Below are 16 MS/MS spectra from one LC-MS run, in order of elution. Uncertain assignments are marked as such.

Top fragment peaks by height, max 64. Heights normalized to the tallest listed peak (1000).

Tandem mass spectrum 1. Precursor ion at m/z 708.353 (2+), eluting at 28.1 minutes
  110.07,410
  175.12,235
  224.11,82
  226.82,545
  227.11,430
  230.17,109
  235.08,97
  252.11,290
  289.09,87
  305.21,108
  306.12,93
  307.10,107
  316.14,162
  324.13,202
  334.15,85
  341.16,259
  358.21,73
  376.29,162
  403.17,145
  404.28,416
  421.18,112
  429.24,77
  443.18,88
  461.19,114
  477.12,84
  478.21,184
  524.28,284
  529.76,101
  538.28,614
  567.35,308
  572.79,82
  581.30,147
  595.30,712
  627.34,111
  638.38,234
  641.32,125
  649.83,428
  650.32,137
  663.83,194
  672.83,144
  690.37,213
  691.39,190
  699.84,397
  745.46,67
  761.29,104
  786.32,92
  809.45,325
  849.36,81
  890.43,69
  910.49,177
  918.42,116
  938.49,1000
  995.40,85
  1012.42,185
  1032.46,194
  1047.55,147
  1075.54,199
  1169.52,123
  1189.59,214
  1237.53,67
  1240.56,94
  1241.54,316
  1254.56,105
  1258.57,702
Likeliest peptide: [+304.2071]-VYAGNEHNHA
ID confidence: very high, 99%
Molecular formula: C55[13C]7H91N17[15N]2O19
Identified fragments:
y2 +HA 227.11
y3 +N 341.16
y4 +H 478.21
y8 849.36
y9 +Y 1012.42
b1 +[+304.2071]-V 404.28
b2 +Y 567.35
b3 +A 638.38
b5 +GN 809.45
b6 +E 938.49
b7 +H 1075.54
b7^2 538.28
b8 +N 1189.59
b8^2 595.30
b9^2 +H 663.83
y3-17 324.13
y4-17 461.19
y7-17 761.29
y9-17 995.40
b7-17^2 529.76
a1 376.29
a6 910.49
a7 1047.55
p-17^2 699.84
internal HN-28 224.11
internal HN 252.11
Imm-H 110.07
intact tag 305.21

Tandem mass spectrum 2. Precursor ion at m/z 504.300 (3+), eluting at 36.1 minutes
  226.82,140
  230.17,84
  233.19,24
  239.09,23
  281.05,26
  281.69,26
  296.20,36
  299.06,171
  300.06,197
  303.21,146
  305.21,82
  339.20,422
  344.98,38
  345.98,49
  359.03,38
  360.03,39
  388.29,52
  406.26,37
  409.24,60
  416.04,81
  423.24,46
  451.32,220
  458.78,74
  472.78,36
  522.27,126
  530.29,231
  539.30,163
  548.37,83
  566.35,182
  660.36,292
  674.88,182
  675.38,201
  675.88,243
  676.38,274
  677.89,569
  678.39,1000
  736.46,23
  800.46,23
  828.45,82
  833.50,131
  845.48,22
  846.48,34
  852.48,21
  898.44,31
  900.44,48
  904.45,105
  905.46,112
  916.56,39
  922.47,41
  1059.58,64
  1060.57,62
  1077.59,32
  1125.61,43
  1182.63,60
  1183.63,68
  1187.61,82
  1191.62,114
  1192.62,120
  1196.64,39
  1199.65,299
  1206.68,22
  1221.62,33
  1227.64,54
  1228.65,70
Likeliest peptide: [+304.2071]-TRDPAVDK[+304.2071] selected as M+1
ID confidence: very high, 99%
Molecular formula: C53[13C]14H114N14[15N]4O20
Identified fragments:
y1 +K[+304.2071] 451.32
y2 +D 566.35
y4 +AV 736.46
y5 +P 833.50
b1 +[+304.2071]-T 406.26
b2^2 +R 281.69
b3^2 +D 339.20
b5 +PA 845.48
b5^2 423.24
b6^2 +V 472.78
b7 +D 1059.58
b7^2 530.29
b3-17 660.36
b5-17 828.45
intact tag 305.21
b5 13C 846.48

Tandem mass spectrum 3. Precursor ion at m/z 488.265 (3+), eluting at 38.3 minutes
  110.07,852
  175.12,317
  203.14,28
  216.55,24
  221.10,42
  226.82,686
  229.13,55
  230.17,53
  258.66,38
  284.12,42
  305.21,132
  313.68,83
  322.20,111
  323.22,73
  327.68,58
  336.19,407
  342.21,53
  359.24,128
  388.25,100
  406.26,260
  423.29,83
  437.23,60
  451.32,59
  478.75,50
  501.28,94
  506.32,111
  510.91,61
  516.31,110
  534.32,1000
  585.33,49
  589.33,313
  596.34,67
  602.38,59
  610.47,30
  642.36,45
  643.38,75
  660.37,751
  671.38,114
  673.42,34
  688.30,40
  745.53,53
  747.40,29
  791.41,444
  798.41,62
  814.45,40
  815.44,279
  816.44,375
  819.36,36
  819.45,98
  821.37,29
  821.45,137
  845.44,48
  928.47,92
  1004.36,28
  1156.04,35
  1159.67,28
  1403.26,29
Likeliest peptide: [+304.2071]-TQHMATELAR selected as M+1
ID confidence: very high, 99%
Molecular formula: C55[13C]7H105N17[15N]2O19S
Identified fragments:
y1 +R 175.12
y3 +LA 359.24
y5 +TE 589.33
y6 +A 660.37
y7 +M 791.41
y8 +H 928.47
b1 +[+304.2071]-T 406.26
b2 +Q 534.32
b3 +H 671.38
b3^2 336.19
b5^2 +MA 437.23
y2-17 229.13
y3-17 342.21
y6-18 642.36
b2-18 516.31
b3-17^2 327.68
b6-18^2 478.75
a2 506.32
a3 643.38
Imm-H 110.07
intact tag 305.21

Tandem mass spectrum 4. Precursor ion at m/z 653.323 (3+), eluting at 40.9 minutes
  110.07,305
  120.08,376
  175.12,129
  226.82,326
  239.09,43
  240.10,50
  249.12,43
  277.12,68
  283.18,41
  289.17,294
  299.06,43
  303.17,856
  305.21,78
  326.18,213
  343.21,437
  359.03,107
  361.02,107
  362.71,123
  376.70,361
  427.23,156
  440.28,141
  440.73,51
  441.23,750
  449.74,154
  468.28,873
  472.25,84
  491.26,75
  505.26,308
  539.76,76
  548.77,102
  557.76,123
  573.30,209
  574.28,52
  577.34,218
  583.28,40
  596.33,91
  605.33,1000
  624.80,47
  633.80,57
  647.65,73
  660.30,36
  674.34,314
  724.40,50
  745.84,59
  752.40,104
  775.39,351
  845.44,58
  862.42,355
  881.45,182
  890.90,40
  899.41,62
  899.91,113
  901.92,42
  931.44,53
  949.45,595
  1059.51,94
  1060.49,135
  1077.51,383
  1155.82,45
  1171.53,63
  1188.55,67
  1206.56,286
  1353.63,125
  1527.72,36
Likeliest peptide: [+304.2071]-YHFEQSSTTTQ[+0.9840]PAR
ID confidence: very high, 99%
Molecular formula: C79[13C]7H129N21[15N]2O29
Identified fragments:
y1 +R 175.12
y3 +PA 343.21
y4 +Q[+0.9840] 472.25
y5 +T 573.30
y6 +T 674.34
y7 +T 775.39
y8 +S 862.42
y9 +S 949.45
y10 +Q 1077.51
y11 +E 1206.56
y12 +F 1353.63
y13^2 +H 745.84
b1 +[+304.2071]-Y 468.28
b2 +H 605.33
b2^2 303.17
b3 +F 752.40
b3^2 376.70
b4 +E 881.45
b4^2 441.23
b5^2 +Q 505.26
b6^2 +S 548.77
y3-17 326.18
y9-18 931.44
y10-18 1059.51
y10-17 1060.49
y11-18 1188.55
b6-18^2 539.76
b7-18^2 583.28
b8-18^2 633.80
a1 440.28
a2 577.34
a3 724.40
p-17^3 647.65
internal FE-28 249.12
internal FE 277.12
Imm-H 110.07
Imm-F 120.08
intact tag 305.21

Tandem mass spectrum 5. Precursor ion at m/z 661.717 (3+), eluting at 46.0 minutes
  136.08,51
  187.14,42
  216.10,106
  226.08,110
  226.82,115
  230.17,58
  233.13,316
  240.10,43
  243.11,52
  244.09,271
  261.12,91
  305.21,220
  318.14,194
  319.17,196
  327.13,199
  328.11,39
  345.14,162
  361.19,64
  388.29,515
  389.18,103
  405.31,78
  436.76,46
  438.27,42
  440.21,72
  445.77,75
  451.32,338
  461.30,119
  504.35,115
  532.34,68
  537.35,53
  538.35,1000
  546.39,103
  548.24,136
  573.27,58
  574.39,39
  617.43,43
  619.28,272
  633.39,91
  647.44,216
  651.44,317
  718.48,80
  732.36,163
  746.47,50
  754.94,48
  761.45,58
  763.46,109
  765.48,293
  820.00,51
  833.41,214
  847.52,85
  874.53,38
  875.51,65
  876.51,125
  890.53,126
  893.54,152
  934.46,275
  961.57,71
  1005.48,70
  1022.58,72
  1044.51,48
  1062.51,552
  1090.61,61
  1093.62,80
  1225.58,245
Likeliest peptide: NETLK[+304.2071]AEQNLSK[+304.2071]
ID confidence: very high, 99%
Molecular formula: C73[13C]14H149N19[15N]4O28
Identified fragments:
y1 +K[+304.2071] 451.32
y2 +S 538.35
y3 +L 651.44
y4 +N 765.48
y5 +Q 893.54
y6 +E 1022.58
y7 +A 1093.62
y8^2 +K[+304.2071] 763.46
y9^2 +L 820.00
b2 +NE 244.09
b3 +T 345.14
b5 +LK[+304.2071] 890.53
b5^2 445.77
b6 +A 961.57
b7 +E 1090.61
y5-17 876.51
y5-18^2 438.27
y8-17^2 754.94
b2-18 226.08
b3-18 327.13
b3-17 328.11
b4-18 440.21
b5-18^2 436.76
a2 216.10
internal QN 243.11
internal K[+304.2071]A 504.35
internal LK[+304.2071] 546.39
internal LK[+304.2071]A 617.43
internal K[+304.2071]AE 633.39
internal TLK[+304.2071] 647.44
internal TLK[+304.2071]A 718.48
internal LK[+304.2071]AE 746.47
internal K[+304.2071]AEQ 761.45
intact tag 305.21

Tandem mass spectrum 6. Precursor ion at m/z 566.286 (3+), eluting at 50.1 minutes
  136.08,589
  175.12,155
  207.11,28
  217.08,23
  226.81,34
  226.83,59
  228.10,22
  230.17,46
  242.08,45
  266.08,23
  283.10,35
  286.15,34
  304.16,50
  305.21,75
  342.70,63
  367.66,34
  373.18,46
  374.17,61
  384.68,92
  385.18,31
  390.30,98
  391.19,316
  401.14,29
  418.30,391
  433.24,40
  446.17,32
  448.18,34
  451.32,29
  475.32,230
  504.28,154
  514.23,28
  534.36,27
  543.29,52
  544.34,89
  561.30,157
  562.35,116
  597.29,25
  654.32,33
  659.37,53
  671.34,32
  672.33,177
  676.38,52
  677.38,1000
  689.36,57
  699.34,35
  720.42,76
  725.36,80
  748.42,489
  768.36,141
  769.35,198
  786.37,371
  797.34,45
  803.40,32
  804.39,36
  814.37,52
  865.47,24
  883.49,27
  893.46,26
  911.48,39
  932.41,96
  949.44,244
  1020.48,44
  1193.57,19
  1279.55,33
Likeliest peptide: [+304.2071]-IGSDAYN[-17.0265]QGLSER
ID confidence: moderate, 70%
Identified fragments:
y1 +R 175.12
y2 +E 304.16
y3 +S 391.19
y4 +L 504.28
y5 +G 561.30
y6 +Q 689.36
y7 +N[-17.0265] 786.37
y8 +Y 949.44
y9 +A 1020.48
y12 +GSD 1279.55
b1 +[+304.2071]-I 418.30
b2 +G 475.32
b3 +S 562.35
b4 +D 677.38
b5 +A 748.42
b6 +Y 911.48
b9 +N[-17.0265]QG 1193.57
y2-18 286.15
y3-18 373.18
y3-17 374.17
y5-18 543.29
y6-18 671.34
y6-17 672.33
y7-18 768.36
y7-17 769.35
y7-18^2 384.68
y7-17^2 385.18
y8-17 932.41
b3-18 544.34
b4-18 659.37
b6-18 893.46
a1 390.30
a3 534.36
a5 720.42
a6 883.49
internal SE 217.08
internal N[-17.0265]QG 283.10
internal YN[-17.0265]QG 446.17
Imm-Y 136.08
intact tag 305.21

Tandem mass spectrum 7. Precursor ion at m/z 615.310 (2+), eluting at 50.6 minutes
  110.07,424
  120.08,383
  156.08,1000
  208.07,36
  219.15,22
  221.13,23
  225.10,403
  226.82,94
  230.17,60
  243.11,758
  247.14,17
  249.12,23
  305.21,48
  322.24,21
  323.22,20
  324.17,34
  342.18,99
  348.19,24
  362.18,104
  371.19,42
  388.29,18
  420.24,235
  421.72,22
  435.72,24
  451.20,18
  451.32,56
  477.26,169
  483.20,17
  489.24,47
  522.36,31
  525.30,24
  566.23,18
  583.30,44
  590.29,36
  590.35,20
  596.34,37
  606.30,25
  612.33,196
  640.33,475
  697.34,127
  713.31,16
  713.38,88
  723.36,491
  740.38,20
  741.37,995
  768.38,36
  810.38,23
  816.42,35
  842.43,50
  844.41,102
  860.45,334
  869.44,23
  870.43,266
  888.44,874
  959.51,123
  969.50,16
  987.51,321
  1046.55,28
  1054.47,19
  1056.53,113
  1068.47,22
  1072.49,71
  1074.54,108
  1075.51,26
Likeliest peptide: [+304.2071]-DGYTFVSH
ID confidence: very high, 99%
Molecular formula: C50[13C]7H81N11[15N]2O17
Identified fragments:
y1 +H 156.08
y2 +S 243.11
y3 +V 342.18
y4 +F 489.24
y5 +T 590.29
y7 +GY 810.38
b1 +[+304.2071]-D 420.24
b2 +G 477.26
b3 +Y 640.33
b4 +T 741.37
b5 +F 888.44
b6 +V 987.51
b7 +S 1074.54
y2-18 225.10
y3-18 324.17
b4-18 723.36
b5-18 870.43
b6-18 969.50
b7-18 1056.53
a3 612.33
a4 713.38
a5 860.45
a6 959.51
a7 1046.55
p-18^2 606.30
internal FV-28 219.15
internal TF-28 221.13
internal FV 247.14
internal TF 249.12
Imm-H 110.07
Imm-F 120.08
intact tag 305.21

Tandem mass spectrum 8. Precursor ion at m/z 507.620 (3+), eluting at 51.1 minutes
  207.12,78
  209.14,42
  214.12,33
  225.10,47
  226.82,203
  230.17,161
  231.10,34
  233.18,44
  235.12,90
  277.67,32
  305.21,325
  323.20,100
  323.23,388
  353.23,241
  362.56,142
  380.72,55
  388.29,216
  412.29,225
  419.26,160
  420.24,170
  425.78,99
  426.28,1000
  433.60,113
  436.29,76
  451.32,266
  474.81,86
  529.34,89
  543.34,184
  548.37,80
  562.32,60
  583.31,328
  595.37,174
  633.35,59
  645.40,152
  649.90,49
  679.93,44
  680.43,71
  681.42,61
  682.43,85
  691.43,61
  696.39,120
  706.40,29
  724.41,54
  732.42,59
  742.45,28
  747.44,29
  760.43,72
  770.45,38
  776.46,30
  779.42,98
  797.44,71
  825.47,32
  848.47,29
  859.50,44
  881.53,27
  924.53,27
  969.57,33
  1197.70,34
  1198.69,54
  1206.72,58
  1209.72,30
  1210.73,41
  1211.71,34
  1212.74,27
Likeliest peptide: [+304.2071]-N[+0.9840]YITESGK[+304.2071]
ID confidence: very high, 98%
Molecular formula: C55[13C]14H111N11[15N]4O22
Identified fragments:
y1 +K[+304.2071] 451.32
y3 +SG 595.37
y4 +E 724.41
y5 +T 825.47
b1 +[+304.2071]-N[+0.9840] 420.24
b2 +Y 583.31
b3 +I 696.39
b4 +T 797.44
y4-18 706.40
b4-18 779.42
intact tag 305.21

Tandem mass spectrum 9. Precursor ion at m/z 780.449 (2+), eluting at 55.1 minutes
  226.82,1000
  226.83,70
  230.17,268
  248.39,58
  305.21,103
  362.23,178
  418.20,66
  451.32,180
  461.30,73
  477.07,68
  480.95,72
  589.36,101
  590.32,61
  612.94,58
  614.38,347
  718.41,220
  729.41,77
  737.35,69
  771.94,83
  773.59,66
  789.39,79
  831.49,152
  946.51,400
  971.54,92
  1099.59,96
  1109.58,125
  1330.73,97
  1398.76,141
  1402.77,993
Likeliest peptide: [+304.2071]-GVQEIDYK[+304.2071]
ID confidence: very high, 99%
Molecular formula: C58[13C]14H116N12[15N]4O21
Identified fragments:
y1 +K[+304.2071] 451.32
y2 +Y 614.38
y3 +D 729.41
y5 +EI 971.54
y6 +Q 1099.59
b1 +[+304.2071]-G 362.23
b2 +V 461.30
b3 +Q 589.36
b4 +E 718.41
b5 +I 831.49
b6 +D 946.51
b7 +Y 1109.58
p-17^2 771.94
intact tag 305.21

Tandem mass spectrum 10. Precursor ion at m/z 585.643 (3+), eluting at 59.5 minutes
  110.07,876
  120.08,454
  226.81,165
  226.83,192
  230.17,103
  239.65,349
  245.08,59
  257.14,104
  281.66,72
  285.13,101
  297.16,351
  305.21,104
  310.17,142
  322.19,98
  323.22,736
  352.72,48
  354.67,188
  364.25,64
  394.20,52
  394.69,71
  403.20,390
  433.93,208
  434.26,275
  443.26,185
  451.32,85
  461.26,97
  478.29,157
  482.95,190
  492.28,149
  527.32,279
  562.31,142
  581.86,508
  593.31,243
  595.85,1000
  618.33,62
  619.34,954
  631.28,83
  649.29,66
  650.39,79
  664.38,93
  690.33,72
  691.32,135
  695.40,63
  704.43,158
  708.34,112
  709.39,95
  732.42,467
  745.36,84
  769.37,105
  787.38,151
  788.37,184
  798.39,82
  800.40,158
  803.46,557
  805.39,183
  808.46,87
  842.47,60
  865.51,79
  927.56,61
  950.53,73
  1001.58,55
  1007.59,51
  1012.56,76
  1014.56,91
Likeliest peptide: [+304.2071]-EQGIAFPN[+0.9840]DFRR
ID confidence: very high, 98%
Molecular formula: C72[13C]7H120N20[15N]2O23
Identified fragments:
y3 +FRR 478.29
y3^2 239.65
y4 +D 593.31
y4^2 297.16
y5 +N[+0.9840] 708.34
y5^2 354.67
y6 +P 805.39
y6^2 403.20
b1 +[+304.2071]-E 434.26
b2 +Q 562.31
b3 +G 619.34
b4 +I 732.42
b5 +A 803.46
b6 +F 950.53
y3-17 461.26
y5-18 690.33
y5-17 691.32
y6-18 787.38
y6-17 788.37
y6-18^2 394.20
y6-17^2 394.69
a4 704.43
internal PN[+0.9840]DFR 631.28
Imm-F 120.08
intact tag 305.21

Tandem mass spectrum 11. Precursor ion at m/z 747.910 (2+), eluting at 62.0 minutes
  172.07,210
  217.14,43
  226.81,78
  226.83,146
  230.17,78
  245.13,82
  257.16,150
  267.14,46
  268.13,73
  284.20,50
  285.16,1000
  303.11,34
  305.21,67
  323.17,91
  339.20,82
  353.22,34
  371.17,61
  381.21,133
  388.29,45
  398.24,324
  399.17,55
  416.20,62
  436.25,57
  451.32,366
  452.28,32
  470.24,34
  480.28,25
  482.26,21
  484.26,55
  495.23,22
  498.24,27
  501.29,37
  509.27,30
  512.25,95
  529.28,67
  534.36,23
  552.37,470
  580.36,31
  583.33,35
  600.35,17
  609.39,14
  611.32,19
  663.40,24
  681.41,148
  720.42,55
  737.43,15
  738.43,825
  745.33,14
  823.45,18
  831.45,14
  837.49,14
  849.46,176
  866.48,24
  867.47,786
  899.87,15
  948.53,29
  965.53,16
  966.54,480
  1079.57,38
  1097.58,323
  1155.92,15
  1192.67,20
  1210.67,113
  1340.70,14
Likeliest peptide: NGLLMVEGETK[+304.2071]
ID confidence: very high, 99%
Molecular formula: C58[13C]7H112N14[15N]2O21S
Identified fragments:
y1 +K[+304.2071] 451.32
y2 +T 552.37
y3 +E 681.41
y4 +G 738.43
y5 +E 867.47
y6 +V 966.54
y7 +M 1097.58
y8 +L 1210.67
b2 +NG 172.07
b3 +L 285.16
b4 +L 398.24
b5 +M 529.28
y2-18 534.36
y3-18 663.40
y4-18 720.42
y5-18 849.46
y6-18 948.53
y7-18 1079.57
b3-18 267.14
b3-17 268.13
b4-17 381.21
b5-17 512.25
b6-17 611.32
a3 257.16
a5 501.29
internal LM-28 217.14
internal LM 245.13
internal GLL 284.20
intact tag 305.21

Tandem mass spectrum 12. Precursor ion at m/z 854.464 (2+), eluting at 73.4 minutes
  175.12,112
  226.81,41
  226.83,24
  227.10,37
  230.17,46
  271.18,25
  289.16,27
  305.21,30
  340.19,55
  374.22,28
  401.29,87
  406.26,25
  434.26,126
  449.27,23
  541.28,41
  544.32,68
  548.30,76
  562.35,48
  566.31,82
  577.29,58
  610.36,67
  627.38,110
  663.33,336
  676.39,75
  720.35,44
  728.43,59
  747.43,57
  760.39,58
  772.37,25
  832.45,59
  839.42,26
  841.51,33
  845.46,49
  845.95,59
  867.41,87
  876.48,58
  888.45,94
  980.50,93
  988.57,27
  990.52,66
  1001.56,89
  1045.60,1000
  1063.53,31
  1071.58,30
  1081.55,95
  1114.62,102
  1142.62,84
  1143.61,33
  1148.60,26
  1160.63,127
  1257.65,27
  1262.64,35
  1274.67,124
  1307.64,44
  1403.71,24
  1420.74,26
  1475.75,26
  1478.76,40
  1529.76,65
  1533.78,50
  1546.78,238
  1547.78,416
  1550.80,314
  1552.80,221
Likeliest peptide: [+304.2071]-ENN[+0.9840]GFITPEIIR
ID confidence: very high, 99%
Molecular formula: C70[13C]7H123N17[15N]2O24
Identified fragments:
y1 +R 175.12
y3 +II 401.29
y5 +PE 627.38
y6 +T 728.43
y7 +I 841.51
y9 +GF 1045.60
y10 +N[+0.9840] 1160.63
y11 +N 1274.67
b1 +[+304.2071]-E 434.26
b2 +N 548.30
b3 +N[+0.9840] 663.33
b4 +G 720.35
b5 +F 867.41
b6 +I 980.50
b7 +T 1081.55
b9 +PE 1307.64
b10 +I 1420.74
y2-17 271.18
y5-17 610.36
y10-18 1142.62
y10-17 1143.61
y11-17 1257.65
b7-18 1063.53
a1 406.26
a5 839.42
p-18^2 845.46
p-17^2 845.95
internal PE 227.10
internal PEI 340.19
intact tag 305.21

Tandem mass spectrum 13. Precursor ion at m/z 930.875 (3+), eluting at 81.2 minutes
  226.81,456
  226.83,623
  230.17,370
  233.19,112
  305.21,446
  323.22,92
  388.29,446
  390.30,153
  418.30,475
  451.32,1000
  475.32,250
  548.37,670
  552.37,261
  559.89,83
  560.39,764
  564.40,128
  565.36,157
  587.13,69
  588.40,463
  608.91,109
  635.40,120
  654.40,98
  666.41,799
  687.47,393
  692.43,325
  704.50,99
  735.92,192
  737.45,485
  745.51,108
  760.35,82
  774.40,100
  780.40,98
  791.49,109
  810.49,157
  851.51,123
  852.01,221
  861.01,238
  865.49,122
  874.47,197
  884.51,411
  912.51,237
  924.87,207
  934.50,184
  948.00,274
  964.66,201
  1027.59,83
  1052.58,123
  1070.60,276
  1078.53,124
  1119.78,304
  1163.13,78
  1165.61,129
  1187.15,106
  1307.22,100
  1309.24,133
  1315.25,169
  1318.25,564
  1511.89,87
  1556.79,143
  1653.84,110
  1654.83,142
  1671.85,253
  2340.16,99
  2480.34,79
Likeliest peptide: [+304.2071]-LGIVK[+304.2071]PW[+15.9949]NSTWFANTK[+304.2071]
ID confidence: moderate, 70%
Identified fragments:
y1 +K[+304.2071] 451.32
y2 +T 552.37
y3 +N 666.41
y4 +A 737.45
y5 +F 884.51
y6 +W 1070.60
y11 1671.85
y12^2 +K[+304.2071] 1052.58
y15^2 +GIV 1187.15
b1 +[+304.2071]-L 418.30
b2 +G 475.32
b3 +I 588.40
b4 +V 687.47
b5 +K[+304.2071] 1119.78
b5^2 560.39
b6^2 +P 608.91
b9^2 +W[+15.9949]NS 810.49
b10^2 +T 861.01
b12^2 +WF 1027.59
y10-18 1556.79
y11-18 1653.84
b10-18^2 852.01
a1 390.30
p-18^3 924.87
intact tag 305.21
y11-18 13C 1654.83

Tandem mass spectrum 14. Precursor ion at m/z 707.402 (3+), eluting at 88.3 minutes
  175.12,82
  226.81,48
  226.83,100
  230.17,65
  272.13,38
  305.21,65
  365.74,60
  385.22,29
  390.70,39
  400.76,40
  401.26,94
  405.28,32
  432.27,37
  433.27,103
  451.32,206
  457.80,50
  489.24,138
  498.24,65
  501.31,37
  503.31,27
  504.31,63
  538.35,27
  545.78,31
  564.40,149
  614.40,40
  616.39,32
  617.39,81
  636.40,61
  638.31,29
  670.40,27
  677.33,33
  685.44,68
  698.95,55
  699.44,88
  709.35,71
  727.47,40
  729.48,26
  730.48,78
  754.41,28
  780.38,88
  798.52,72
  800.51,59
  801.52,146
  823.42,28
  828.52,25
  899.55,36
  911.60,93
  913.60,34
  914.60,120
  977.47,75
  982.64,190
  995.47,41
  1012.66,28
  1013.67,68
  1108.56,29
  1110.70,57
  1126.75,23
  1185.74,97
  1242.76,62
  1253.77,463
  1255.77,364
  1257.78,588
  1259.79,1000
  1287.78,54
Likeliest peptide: [+304.2071]-W[+31.9898]DAAQSLLATYIK[+304.2071]
ID confidence: low, 40%
Identified fragments:
y1 +K[+304.2071] 451.32
y2 +I 564.40
y3 +Y 727.47
y4 +T 828.52
y5 +A 899.55
b2 +[+304.2071]-W[+31.9898]D 638.31
b3 +A 709.35
b4 +A 780.38
b6 +QS 995.47
b7 +L 1108.56
b6-18 977.47
intact tag 305.21

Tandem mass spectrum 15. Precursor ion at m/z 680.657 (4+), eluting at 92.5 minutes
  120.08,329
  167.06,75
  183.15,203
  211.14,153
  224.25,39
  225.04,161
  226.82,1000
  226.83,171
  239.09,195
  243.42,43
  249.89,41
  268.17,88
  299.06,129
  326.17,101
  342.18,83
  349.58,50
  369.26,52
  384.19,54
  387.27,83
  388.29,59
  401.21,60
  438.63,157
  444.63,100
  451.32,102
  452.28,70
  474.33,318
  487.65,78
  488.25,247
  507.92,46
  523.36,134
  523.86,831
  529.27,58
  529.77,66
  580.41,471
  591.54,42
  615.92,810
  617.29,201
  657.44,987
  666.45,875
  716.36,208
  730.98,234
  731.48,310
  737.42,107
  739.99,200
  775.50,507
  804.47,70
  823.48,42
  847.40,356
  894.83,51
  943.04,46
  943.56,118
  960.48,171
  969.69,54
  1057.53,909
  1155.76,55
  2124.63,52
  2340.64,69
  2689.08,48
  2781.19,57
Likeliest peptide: [+304.2071]-K[+304.2071]PIVLATFAIPLMVESPER
ID confidence: very high, 99%
Molecular formula: C114[13C]14H213N25[15N]4O32S
Identified fragments:
y3 +PER 401.21
y4 +S 488.25
y5 +E 617.29
y6 +V 716.36
y7 +M 847.40
y8 +L 960.48
y9 +P 1057.53
y9^2 529.27
b1^2 +[+304.2071]-K[+304.2071] 369.26
b3^2 +PI 474.33
b4^2 +V 523.86
b5^2 +L 580.41
b6^2 +A 615.92
b7^2 +T 666.45
b8^2 +F 739.99
b9^2 +A 775.50
y3-17 384.19
b7-18^2 657.44
b8-18^2 730.98
internal PI-28 183.15
internal PI 211.14
internal PLM 342.18
Imm-F 120.08
y9^2 13C 529.77
b8-18^2 13C 731.48

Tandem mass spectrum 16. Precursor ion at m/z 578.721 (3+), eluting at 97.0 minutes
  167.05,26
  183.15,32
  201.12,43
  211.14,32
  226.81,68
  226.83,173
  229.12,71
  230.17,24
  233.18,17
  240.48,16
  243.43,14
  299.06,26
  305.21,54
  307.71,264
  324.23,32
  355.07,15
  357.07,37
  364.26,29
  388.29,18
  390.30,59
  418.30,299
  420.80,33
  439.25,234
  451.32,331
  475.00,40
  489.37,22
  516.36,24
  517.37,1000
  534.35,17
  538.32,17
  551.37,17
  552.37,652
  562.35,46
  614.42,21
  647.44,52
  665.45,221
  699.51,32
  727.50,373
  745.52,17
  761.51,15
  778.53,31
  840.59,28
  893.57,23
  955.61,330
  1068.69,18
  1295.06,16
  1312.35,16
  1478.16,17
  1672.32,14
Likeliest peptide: [+304.2071]-IVPILDLLTK[+304.2071] selected as M+1
ID confidence: very high, 99%
Molecular formula: C70[13C]14H147N13[15N]4O20
Identified fragments:
y1 +K[+304.2071] 451.32
y2 +T 552.37
y3 +L 665.45
y4 +L 778.53
y5 +D 893.57
b1 +[+304.2071]-I 418.30
b2 +V 517.37
b3 +P 614.42
b4 +I 727.50
b5 +L 840.59
b6 +D 955.61
b7 +L 1068.69
y2-18 534.35
y3-18 647.44
y3-18^2 324.23
y4-17 761.51
a1 390.30
a2 489.37
a4 699.51
internal PI-28 183.15
internal LD-28 201.12
internal PI 211.14
internal LD 229.12
internal PILD 439.25
intact tag 305.21

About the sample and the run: enzyme=trypsin. The mass spectrometer was Orbitrap Fusion Lumos.